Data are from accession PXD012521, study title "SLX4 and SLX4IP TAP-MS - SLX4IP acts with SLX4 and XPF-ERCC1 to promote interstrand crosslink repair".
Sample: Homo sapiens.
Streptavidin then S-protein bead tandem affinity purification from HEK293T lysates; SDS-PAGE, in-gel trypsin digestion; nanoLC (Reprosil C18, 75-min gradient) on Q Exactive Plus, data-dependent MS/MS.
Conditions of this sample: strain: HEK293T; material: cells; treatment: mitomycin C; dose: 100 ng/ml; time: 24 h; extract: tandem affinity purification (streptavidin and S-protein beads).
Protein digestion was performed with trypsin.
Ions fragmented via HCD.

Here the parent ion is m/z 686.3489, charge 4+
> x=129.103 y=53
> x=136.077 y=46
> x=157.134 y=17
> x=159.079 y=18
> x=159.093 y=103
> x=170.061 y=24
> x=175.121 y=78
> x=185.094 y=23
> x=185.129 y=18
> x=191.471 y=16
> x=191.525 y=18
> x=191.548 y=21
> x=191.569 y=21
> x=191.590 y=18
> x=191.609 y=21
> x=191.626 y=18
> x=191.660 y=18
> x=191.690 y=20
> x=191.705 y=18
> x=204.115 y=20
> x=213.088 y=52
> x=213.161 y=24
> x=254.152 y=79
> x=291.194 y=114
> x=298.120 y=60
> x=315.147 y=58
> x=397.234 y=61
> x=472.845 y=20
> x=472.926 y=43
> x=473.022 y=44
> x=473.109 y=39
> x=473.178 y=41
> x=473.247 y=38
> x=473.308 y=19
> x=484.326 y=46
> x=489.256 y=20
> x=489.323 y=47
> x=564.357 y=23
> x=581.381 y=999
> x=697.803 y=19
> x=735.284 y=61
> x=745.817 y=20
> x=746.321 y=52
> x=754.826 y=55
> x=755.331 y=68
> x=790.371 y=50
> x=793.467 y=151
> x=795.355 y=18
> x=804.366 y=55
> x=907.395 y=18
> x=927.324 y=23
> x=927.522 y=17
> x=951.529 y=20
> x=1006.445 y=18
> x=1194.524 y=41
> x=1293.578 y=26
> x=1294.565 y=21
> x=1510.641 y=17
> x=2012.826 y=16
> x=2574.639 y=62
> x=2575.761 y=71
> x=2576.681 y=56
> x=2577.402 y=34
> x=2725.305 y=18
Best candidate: WQASEPAHSVN[Deamidated]GEGGVLASAPDPPVLR [likely, 80%]
Precursor neutral mass: 2741.366 Da
Peak assignments: y(5)+ at 581.381, y(7)+ at 793.467, y(5)++ at 291.194, imm(W) at 159.093, y(1)+ at 175.121, b(15)++ isotope at 755.331, y(7)++ at 397.234, b(2)-NH3+ at 298.120, b(2)+ at 315.147, b(15)++ at 754.826, b(16)++ at 804.366, PD internal at 213.088, b(15)-NH3++ at 746.321, y(4)+ at 484.326, VL internal at 213.161, y(5)-NH3+ at 564.357, PD-CO internal at 185.094, b(15)-H2O++ at 745.817, y(9)+ at 951.529, b(13)++ at 697.803, LA internal at 185.129, b(16)-H2O++ at 795.355, AS internal at 159.079, LA-CO internal at 157.134